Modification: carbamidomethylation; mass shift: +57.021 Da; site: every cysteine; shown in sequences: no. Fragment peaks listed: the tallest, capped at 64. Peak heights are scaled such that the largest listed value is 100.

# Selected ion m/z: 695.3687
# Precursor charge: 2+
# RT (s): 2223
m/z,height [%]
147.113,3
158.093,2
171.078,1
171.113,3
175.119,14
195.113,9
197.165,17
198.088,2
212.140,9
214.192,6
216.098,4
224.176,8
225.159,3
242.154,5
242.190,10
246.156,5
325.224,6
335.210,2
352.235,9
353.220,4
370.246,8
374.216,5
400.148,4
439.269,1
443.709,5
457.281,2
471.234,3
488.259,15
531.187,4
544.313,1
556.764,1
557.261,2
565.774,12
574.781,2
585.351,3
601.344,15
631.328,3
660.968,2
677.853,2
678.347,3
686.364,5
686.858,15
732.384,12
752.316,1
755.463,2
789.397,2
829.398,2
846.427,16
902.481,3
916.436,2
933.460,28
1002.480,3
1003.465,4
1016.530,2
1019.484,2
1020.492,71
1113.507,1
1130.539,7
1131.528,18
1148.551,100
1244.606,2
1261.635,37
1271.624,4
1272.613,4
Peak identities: y1 +R at 175.12; y2 +A at 246.16; y3 +Q at 374.22; y4 +N at 488.26; y5 +L at 601.34; y6 +M at 732.38; y7 +N at 846.43; y8 +S at 933.46; y9 +S at 1020.49; y10 +Q at 1148.55; y10(2+) at 574.78; y11 +I at 1261.64; b2 +KI at 242.19; b3 +Q at 370.25; b4 +S at 457.28; b5 +S at 544.31; b7 +NM at 789.40; b8 +L at 902.48; b9 +N at 1016.53; y1-17 at 158.09; y4-17 at 471.23; y7-17 at 829.40; y8-17 at 916.44; y9-18 at 1002.48; y9-17 at 1003.47; y10-18 at 1130.54; y10-17 at 1131.53; y10-18(2+) at 565.77; y11-17 at 1244.61; b2-18 at 224.18; b2-17 at 225.16; b3-18 at 352.24; b3-17 at 353.22; b4-18 at 439.27; a2 at 214.19; p-18(2+) at 686.36; p-17(2+) at 686.86; internal-QS-18 at 198.09; internal-QS at 216.10
Peptide: KIQSSNMLNQAR
Match confidence: secure, 99%
Backbone bonds with an ion: 11 of 11 | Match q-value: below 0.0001 | Observed mass: 1388.723 Da | Order not fixed by the main ion series: none

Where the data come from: Organism of origin: Bombyx mori. Protein cleavage by trypsin. Note that the data were acquired on Orbitrap Exploris 480 with HCD fragmentation.